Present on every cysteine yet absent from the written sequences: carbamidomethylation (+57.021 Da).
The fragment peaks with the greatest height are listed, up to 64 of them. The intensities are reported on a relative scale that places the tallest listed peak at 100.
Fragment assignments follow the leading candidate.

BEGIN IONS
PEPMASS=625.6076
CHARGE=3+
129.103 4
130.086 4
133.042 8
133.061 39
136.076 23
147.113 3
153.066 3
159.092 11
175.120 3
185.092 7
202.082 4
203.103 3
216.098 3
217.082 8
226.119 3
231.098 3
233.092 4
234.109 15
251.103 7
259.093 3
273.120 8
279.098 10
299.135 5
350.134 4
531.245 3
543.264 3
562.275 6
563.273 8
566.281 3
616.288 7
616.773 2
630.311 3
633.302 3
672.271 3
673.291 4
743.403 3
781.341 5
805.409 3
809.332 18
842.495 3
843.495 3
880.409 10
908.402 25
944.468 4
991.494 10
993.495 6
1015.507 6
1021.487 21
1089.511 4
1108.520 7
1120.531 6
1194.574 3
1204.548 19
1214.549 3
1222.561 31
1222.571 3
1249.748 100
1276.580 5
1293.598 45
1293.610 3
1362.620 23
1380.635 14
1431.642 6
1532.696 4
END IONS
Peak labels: 1293.598 b12, 133.061 y1, 1222.561 b11, 908.402 b8, 1362.620 b13-H2O, 136.076 immonium Y, 1021.487 b9, 1204.548 b11-H2O, 809.332 b7, 234.109 y2, 1380.635 b13, 279.098 b2, 880.409 a8, 217.082 y2-NH3, 133.042 immonium C(cam), 273.120 int. SNA, 1108.520 b10, 185.092 int. TT-H2O, 251.103 a2, 993.495 a9, 781.341 a7, 1276.580 b12-NH3, 350.134 b3, 202.082 int. SN, 216.098 y2-H2O, 672.271 b6, 1194.574 a11, 203.103 int. TT
Top candidate: YDAANHHVISNASCTTN - near certain, 99%
Chemical formula: C76H115N25O29S | Explained intensity: 60% | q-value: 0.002 | Protein: Glyceraldehyde-3-phosphate dehydrogenase 2 (gap2, A0ABY3Z951) | Position in protein: 140-156 | Species: Streptomyces rimosus | Peptide ends: one end was not made by the enzyme | Stretches of unproven order: Y1-D2, A4-H6, C14-T15

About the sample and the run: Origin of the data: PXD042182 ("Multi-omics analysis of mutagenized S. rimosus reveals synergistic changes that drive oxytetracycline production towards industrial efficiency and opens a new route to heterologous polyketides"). The sample analysed here came from Streptomyces rimosus subsp. rimosus. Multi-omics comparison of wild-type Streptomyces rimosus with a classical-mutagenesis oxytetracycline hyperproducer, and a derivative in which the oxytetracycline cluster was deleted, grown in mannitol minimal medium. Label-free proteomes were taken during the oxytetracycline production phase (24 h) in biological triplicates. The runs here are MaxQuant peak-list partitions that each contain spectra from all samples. Conditions of this sample: material: cells. Protease: trypsin. The data come from Q Exactive HF. The peak lists were processed by MaxQuant, which moves fragments of known charge to their 1+ m/z.